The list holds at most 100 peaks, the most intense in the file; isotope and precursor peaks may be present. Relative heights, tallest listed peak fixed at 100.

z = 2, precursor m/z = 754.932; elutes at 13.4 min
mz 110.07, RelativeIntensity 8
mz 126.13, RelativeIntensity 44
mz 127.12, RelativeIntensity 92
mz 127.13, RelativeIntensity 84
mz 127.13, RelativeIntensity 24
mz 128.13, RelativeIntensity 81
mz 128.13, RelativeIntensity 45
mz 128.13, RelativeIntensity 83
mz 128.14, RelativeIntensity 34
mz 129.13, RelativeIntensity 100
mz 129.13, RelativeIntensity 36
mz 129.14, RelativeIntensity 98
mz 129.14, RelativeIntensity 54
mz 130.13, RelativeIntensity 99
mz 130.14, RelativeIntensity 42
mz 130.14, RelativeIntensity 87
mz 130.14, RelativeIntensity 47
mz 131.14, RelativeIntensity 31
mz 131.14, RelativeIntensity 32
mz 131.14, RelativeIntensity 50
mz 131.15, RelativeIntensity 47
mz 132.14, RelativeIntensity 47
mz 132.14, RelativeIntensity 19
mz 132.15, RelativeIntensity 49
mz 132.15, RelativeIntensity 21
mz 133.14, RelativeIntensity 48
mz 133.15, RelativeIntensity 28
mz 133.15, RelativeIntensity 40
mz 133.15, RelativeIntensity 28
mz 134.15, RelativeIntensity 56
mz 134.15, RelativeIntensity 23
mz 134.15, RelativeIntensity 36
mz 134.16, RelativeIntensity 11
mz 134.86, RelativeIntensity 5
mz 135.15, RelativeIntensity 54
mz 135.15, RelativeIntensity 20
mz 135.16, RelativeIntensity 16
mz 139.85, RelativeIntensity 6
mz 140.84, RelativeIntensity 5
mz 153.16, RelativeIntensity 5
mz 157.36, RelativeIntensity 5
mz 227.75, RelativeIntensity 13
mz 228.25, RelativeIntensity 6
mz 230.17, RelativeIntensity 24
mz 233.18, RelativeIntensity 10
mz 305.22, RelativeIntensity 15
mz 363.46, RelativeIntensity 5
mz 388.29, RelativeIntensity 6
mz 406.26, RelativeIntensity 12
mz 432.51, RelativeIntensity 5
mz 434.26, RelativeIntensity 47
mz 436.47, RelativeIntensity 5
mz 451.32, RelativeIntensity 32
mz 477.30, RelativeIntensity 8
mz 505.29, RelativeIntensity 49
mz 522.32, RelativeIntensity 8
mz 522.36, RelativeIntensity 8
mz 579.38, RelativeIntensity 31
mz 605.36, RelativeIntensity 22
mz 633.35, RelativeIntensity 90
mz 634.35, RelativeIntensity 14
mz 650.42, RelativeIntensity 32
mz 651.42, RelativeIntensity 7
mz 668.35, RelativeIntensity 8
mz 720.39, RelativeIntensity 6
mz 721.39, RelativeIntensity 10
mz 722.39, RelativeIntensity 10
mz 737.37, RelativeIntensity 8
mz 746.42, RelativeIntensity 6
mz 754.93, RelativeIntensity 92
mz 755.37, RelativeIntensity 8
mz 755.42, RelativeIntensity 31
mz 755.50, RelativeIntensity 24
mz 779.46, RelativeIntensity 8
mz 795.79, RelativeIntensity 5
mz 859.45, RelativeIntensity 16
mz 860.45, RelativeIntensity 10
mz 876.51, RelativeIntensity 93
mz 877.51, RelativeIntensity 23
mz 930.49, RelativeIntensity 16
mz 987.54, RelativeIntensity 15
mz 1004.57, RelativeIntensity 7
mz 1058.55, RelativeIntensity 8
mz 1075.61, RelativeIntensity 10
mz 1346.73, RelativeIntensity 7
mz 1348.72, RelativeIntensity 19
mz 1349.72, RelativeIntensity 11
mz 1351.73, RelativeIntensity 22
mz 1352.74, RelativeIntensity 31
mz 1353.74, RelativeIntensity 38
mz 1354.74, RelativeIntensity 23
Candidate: [TMTpro]-EAQPEAGAK[TMTpro] (confidence 0.99)
Modifications: a TMTpro tag on the N-terminus and a TMTpro tag on K9
Elemental formula: C53[13C]14H111N13[15N]4O21
Share of listed intensity explained: 86%
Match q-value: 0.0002
Source protein: Leukocyte receptor cluster member 9 (LENG9, Q96B70)
Protein positions: 74-82
Organism: Homo sapiens
Precursor neutral mass: 1507.849 Da
Stretches of unproven order: none
Identified fragments: 126.13 reporter ion, 127.12 reporter ion, 127.13 reporter ion, 127.13 reporter ion, 128.13 reporter ion, 128.13 reporter ion, 128.13 reporter ion, 128.14 reporter ion, 129.13 reporter ion, 129.13 reporter ion, 129.14 reporter ion, 129.14 reporter ion, 130.13 reporter ion, 130.14 reporter ion, 130.14 reporter ion, 130.14 reporter ion, 131.14 reporter ion, 131.14 reporter ion, 131.14 reporter ion, 131.15 reporter ion, 132.14 reporter ion, 132.14 reporter ion, 132.15 reporter ion, 132.15 reporter ion, 133.14 reporter ion, 133.15 reporter ion, 133.15 reporter ion, 133.15 reporter ion, 134.15 reporter ion, 134.15 reporter ion, 134.15 reporter ion, 134.16 reporter ion, 135.15 reporter ion, 135.15 reporter ion, 135.16 reporter ion, 305.22 cleaved tag, 406.26 a1, 434.26 b1, 451.32 y1, 477.30 a2, 505.29 b2, 522.36 y2, 579.38 y3, 605.36 a3, 633.35 b3, 634.35 b3 13C, 650.42 y4, 651.42 y4 13C, 746.42 precursor-NH3++, 754.93 precursor++, 779.46 y5, 859.45 b5, 860.45 b5 13C, 876.51 y6, 877.51 y6 13C, 930.49 b6, 987.54 y7-NH3, 1004.57 y7, 1058.55 b8, 1075.61 y8

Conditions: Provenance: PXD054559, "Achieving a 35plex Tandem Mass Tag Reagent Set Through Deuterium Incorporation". The sample was sourced from Homo sapiens. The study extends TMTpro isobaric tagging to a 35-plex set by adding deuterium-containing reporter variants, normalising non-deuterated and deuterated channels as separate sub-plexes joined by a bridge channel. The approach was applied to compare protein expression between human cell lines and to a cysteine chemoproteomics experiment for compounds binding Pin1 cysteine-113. Conditions of this sample: material: cells. Proteolysis: trypsin. Peptide fragmentation: HCD.